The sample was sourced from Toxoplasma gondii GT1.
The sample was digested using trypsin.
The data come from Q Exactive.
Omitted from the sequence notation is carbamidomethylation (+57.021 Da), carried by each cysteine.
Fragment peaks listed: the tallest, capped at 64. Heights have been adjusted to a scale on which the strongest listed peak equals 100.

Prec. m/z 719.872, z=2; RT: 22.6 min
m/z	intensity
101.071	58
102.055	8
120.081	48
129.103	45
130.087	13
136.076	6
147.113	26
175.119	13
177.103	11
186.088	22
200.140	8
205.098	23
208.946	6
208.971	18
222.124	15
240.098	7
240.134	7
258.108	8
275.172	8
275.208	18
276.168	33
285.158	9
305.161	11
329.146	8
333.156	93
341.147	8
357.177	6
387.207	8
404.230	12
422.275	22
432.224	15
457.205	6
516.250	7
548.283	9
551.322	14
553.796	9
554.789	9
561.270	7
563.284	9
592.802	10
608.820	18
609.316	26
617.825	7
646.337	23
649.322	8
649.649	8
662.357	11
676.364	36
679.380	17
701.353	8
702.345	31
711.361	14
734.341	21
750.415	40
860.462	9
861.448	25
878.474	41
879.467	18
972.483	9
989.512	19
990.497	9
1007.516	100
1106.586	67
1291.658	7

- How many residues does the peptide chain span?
  Length: 12 residues.

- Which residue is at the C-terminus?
  That is lysine (K).

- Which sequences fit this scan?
  FGQVEQAQEFKK - 99%

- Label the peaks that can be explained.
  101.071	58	imm(Q)
102.055	8	imm(E)
120.081	48	imm(F)
129.103	45	y1-H2O
130.087	13	y1-NH3
136.076	6	unknown
147.113	26	y1
175.119	13	unknown
177.103	11	a2
186.088	22	internal-GQ
200.140	8	unknown
205.098	23	b2
208.946	6	unknown
208.971	18	unknown
222.124	15	unknown
240.098	7	internal-EQ-H2O
240.134	7	unknown
258.108	8	internal-EQ
275.172	8	unknown
275.208	18	y2
276.168	33	internal-FK
285.158	9	internal-GQV
305.161	11	a3
329.146	8	internal-EQA
333.156	93	b3
341.147	8	unknown
357.177	6	internal-QVE
387.207	8	unknown
404.230	12	a4
422.275	22	y3
432.224	15	b4
457.205	6	internal-EQAQ
516.250	7	unknown
548.283	9	unknown
551.322	14	y4
553.796	9	y9²⁺
554.789	9	unknown
561.270	7	b5
563.284	9	unknown
592.802	10	unknown
608.820	18	y10-H2O²⁺
609.316	26	y10-NH3²⁺
617.825	7	y10²⁺
646.337	23	y11²⁺
649.322	8	unknown
649.649	8	unknown
662.357	11	y5-NH3
676.364	36	unknown
679.380	17	y5
701.353	8	unknown
702.345	31	unknown
711.361	14	prec-NH3²⁺
734.341	21	unknown
750.415	40	y6
860.462	9	y7-H2O
861.448	25	y7-NH3
878.474	41	y7
879.467	18	unknown
972.483	9	unknown
989.512	19	y8-H2O
990.497	9	y8-NH3
1007.516	100	y8
1106.586	67	y9
1291.658	7	y11

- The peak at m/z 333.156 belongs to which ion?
  The peak at m/z 333.156 is assigned to b3, which represents the first 3 residues (FGQ), charge 1+.

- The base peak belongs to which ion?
  m/z 1007.516 is labelled y8, which refers to the last 8 residues (EQAQEFKK), charge 1+.

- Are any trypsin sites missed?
  n = 1; after K11.